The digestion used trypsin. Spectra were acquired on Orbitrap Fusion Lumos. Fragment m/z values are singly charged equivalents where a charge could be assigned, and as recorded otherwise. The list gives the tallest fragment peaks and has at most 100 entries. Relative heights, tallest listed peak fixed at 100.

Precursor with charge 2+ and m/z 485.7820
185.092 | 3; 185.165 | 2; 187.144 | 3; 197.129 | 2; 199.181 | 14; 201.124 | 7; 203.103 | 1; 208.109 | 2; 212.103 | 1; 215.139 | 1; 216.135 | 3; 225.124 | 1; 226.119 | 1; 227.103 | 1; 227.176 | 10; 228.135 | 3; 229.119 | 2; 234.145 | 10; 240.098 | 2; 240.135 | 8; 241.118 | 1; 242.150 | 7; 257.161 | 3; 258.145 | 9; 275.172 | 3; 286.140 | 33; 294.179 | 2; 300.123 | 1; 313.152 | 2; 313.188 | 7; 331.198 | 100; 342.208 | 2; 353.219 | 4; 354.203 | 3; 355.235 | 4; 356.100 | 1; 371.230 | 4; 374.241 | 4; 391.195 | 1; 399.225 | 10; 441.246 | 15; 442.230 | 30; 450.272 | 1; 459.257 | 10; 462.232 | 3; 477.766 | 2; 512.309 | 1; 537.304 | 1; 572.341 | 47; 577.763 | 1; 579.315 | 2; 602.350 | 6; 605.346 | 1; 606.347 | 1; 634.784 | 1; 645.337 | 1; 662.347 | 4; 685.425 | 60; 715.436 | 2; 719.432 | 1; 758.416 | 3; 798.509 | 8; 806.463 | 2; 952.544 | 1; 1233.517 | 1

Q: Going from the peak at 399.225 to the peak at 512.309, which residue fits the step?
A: The separation is 113.084, consistent with leucine or isoleucine (L/I) at residue mass 113.084.

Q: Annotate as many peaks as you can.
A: {"234.145": "y2 +SK", "331.198": "y3 +P", "459.257": "y4 +Q", "572.341": "y5 +I", "685.425": "y6 +L", "798.509": "y7 +I", "286.140": "b3 +GDI", "399.225": "b4 +L", "512.309": "b5 +I", "216.135": "y2-H2O", "313.188": "y3-H2O", "441.246": "y4-H2O", "442.230": "y4-NH3", "258.145": "a3", "371.230": "a4", "185.092": "int. PS", "199.181": "int. IL-CO", "201.124": "int. DI-CO", "226.119": "int. QP", "227.176": "int. IL", "229.119": "int. DI", "242.150": "int. IQ", "313.152": "int. QPS", "342.208": "int. DIL", "355.235": "int. LIQ"}

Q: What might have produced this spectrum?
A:
  GDILIQPSK | near certain

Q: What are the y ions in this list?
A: y2, y3, y4, y5, y6 and y7.

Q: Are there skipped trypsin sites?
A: The peptide contains none.